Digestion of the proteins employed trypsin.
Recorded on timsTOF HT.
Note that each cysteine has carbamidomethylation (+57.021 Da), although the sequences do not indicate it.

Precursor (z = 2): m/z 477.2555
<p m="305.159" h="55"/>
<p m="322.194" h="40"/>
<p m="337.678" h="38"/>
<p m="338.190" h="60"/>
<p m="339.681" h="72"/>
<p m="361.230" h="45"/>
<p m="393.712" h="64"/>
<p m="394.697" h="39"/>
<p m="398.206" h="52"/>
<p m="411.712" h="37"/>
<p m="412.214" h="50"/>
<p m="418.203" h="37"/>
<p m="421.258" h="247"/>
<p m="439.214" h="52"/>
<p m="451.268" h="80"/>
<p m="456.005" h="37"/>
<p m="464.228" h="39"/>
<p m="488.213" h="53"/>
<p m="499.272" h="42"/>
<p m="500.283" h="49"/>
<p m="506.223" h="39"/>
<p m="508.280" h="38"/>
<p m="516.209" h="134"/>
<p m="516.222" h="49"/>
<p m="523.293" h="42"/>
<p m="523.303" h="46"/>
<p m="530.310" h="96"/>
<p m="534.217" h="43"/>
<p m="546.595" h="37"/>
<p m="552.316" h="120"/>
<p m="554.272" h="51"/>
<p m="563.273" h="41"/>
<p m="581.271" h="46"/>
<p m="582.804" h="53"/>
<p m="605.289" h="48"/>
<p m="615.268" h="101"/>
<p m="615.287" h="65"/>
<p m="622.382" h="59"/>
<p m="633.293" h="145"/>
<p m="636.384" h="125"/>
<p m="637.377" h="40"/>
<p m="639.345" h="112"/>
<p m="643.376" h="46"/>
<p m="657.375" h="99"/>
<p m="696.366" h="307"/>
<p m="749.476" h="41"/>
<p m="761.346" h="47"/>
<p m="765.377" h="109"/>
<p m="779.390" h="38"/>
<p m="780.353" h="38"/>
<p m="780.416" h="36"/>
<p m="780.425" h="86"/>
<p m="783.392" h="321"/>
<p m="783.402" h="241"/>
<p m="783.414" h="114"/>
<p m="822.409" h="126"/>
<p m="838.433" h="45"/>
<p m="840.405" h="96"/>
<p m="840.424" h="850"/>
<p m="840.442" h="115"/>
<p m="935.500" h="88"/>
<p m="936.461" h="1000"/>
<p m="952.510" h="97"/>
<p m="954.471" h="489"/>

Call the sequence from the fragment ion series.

Taking the precursor at m/z 477.2555 with its charge of 2+, we get a neutral mass of 952.496 Da.

Starting from water plus a proton (19.018), the y series reads from the C-terminus:
y 451.268: +432.250 = a gap of unknown composition
y 552.316: +101.048 = T
y 639.345: +87.029 = S
y 696.366: +57.021 = G
y 783.402: +87.036 = S
y 840.424: +57.022 = G
Difference between MH+ and the last y ion: 113.08 = L/I

Reading, N- to C-terminus: LGSGST[gap 432.250] (unresolved stretches are given as masses). Read L as L or I.

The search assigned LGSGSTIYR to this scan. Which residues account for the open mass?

The gap of 432.250 is IYR, calculated 432.249.
Its calculated mass is 952.498 Da, and the precursor gives 952.496.

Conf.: high, 99%
Marked peaks: 339.681 y6-H2O++, 411.712 y8-H2O++, 451.268 y3, 552.316 y4, 639.345 y5, 696.366 y6, 779.390 b8, 783.402 y7, 822.409 y8-H2O, 840.424 y8